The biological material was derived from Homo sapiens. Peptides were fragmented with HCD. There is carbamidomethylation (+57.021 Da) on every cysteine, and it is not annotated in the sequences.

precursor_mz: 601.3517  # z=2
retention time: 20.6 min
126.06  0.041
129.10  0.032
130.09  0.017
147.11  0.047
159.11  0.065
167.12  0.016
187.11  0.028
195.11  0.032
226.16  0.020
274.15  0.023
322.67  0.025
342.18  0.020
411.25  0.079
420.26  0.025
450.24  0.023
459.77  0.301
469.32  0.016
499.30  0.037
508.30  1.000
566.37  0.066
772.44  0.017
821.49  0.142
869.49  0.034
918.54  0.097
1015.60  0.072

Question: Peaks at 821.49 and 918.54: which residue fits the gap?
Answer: The step is 97.05; proline (P) has residue mass 97.05 and matches it.

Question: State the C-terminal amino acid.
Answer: Lysine (K)

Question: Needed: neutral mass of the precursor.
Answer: Neutral mass: 1200.689 Da; formula: (m/z − 1.00728) × 2.

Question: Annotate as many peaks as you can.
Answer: 147.11 is y1; 469.32 is y4; 566.37 is y5; 821.49 is y8; 411.25 is y8++; 918.54 is y9; 459.77 is y9++; 1015.60 is y10; 508.30 is y10++; 187.11 is b2; 129.10 is y1-H2O; 130.09 is y1-NH3; 499.30 is y10-H2O++; 159.11 is a2; 167.12 is int PP-CO; 195.11 is int PP; 226.16 is int PK; 420.26 is int PPPK; 450.24 is int PPPSA

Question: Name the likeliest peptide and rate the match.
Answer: SVPPPSAPPPKK
Posterior probability: 99%

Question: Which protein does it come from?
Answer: Nucleolar and coiled-body phosphoprotein 1 (NOLC1, Q14978), residues 291 to 302.